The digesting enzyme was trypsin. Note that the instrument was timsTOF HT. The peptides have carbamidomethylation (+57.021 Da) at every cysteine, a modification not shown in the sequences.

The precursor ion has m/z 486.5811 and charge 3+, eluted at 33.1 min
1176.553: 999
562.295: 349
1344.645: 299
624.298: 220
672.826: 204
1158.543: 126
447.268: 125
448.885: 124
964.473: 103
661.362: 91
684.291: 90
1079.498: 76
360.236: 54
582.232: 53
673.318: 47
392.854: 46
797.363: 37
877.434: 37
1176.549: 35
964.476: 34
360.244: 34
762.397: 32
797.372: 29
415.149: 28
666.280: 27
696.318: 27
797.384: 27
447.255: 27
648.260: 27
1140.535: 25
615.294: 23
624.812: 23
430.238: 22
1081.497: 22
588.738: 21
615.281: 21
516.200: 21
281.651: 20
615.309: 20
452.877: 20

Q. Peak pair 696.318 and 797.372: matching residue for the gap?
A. The distance between the peaks is 101.054, which fits the residue mass of threonine (T), 101.048.

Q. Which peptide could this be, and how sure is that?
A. IPAPDSDTVDSGKR, firm

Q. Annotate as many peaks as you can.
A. y5 at 562.295 | y13 at 1344.645 | y12²⁺ at 624.298 | y13²⁺ at 672.826 | y11-H2O at 1158.543 | y4 at 447.268 | y13³⁺ at 448.885 | y9 at 964.473 | y6 at 661.362 | y10 at 1079.498 | y3 at 360.236 | y11³⁺ at 392.854 | y8 at 877.434 | y11 at 1176.549 | b8 at 797.372 | int. PDSD at 415.149 | b7 at 696.318 | y12-H2O²⁺ at 615.294 | y4-NH3 at 430.238 | y5²⁺ at 281.651